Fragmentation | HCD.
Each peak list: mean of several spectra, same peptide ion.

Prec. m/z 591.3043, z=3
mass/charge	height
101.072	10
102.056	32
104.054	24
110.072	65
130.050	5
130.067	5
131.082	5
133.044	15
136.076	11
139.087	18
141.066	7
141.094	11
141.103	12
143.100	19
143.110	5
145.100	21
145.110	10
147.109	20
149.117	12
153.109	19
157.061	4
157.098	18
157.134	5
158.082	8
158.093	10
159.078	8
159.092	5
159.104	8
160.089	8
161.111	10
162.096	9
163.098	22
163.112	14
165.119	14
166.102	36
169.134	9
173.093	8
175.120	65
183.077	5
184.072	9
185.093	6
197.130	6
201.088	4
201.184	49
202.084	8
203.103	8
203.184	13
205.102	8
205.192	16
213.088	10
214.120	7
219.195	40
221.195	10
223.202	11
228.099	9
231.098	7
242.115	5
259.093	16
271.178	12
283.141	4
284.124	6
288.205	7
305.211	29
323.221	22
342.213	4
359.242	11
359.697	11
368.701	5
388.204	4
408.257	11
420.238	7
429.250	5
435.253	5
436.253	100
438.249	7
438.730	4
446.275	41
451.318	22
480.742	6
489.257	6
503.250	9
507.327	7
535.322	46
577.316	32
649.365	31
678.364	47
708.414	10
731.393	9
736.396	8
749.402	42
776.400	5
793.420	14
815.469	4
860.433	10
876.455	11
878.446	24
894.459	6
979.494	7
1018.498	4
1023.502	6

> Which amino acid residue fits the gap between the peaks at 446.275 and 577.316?
The spacing of 131.041 matches methionine (M), whose residue mass is 131.040.

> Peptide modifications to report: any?
Yes, as follows: an iTRAQ 8-plex tag on the N-terminus.

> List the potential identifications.
[iTRAQ8plex]-MVNSGTEATMSAIR, probability 0.99

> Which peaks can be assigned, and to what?
102.056	immonium E
104.054	immonium M
131.082	int GT-CO
141.066	int GT-H2O
145.100	int AT-CO
158.093	y1-NH3
159.078	int GT
173.093	int AT
175.120	y1
183.077	int EA-H2O
184.072	int NS-H2O
201.088	int EA
202.084	int NS
203.103	int TE-CO
213.088	int TE-H2O
214.120	int VN
231.098	int TE
271.178	y2-NH3
288.205	y2
305.211	whole tag
342.213	y3-NH3
359.242	y3
408.257	a1
429.250	y4-NH3
436.253	b1
446.275	y4
507.327	a2
535.322	b2
577.316	y5
649.365	b3
678.364	y6
708.414	a4
731.393	y7-H2O
736.396	b4
749.402	y7
776.400	b5-NH3
793.420	b5
860.433	y8-H2O
876.455	b6-H2O
878.446	y8
979.494	y9
1018.498	y10-H2O
1023.502	b7

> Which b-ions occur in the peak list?
b1, b2, b3, b4, b5 and b7.